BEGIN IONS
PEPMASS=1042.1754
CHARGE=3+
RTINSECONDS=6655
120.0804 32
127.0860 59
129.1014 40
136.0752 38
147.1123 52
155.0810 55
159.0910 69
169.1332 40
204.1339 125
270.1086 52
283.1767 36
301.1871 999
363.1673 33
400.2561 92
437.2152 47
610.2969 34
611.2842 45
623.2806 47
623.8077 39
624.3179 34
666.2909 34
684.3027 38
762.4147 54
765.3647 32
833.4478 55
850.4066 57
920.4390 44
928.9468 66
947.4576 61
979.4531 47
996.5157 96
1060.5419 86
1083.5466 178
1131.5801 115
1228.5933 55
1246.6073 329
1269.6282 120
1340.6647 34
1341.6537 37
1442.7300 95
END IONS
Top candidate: GPLENLADHLADPVNNNAWSYATNFVPGK, probability 99%
Mods: none; Chemical formula: C140H206N38O44; Error: -0.2 ppm; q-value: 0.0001
Fragment assignments:
120.08: Imm-F
127.09: a2
129.10: y1-H2O
136.08: Imm-Y
147.11: y1
155.08: b2
159.09: Imm-W
204.13: y2
283.18: y3-H2O
301.19: y3
363.17: int TNF
400.26: y4
437.22: int LADH
610.30: int PVNNNA
623.81: b12 2+
762.41: y7
833.45: y8
947.46: b9
996.52: y9
1060.54: b10
1083.55: y10
1131.58: b11
1228.59: b12-H2O
1246.61: b12
1269.63: y11
1340.66: y12
1442.73: b14

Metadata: The material is from Lathyrus oleraceus. The sample: material: chloroplast membrane fraction; extract: sucrose gradient membrane fraction, in-gel tryptic digest. Protein cleavage by trypsin. The mass spectrometer was Orbitrap Eclipse.